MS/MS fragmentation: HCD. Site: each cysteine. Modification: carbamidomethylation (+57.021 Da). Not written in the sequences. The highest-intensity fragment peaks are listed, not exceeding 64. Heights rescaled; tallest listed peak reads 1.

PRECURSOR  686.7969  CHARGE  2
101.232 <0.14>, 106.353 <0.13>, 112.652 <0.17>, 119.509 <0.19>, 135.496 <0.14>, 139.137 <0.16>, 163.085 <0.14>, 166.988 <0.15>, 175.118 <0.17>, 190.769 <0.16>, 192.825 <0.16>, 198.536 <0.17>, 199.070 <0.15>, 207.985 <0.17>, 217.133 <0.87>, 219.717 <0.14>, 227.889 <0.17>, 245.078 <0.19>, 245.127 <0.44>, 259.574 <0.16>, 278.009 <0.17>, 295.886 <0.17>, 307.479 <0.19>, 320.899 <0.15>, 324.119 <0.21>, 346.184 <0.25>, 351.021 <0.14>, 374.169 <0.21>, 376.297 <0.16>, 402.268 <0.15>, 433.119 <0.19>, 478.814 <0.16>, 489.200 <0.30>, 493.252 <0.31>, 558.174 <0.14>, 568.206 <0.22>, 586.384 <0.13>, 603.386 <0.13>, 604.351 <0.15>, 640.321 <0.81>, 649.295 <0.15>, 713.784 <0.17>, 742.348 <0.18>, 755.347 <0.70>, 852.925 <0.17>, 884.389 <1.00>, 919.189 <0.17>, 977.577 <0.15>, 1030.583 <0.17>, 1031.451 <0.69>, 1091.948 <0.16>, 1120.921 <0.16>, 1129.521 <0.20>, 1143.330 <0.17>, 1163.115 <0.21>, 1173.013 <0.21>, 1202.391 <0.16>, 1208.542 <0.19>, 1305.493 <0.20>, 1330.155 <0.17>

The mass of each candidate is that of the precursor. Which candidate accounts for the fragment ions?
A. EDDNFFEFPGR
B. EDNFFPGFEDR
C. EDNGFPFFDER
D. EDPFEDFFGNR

D: EDPFEDFFGNR. Matched b and y ions per candidate: 2 for A, 2 for B, 2 for C and 9 for D.

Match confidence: confident, 99%
Assigned peaks:
175.118  y1
245.078  b2
324.119  b3-H2O
346.184  y3
374.169  int. PFE
489.200  b4
493.252  y4
640.321  y5
755.347  y6
884.389  y7
1031.451  y8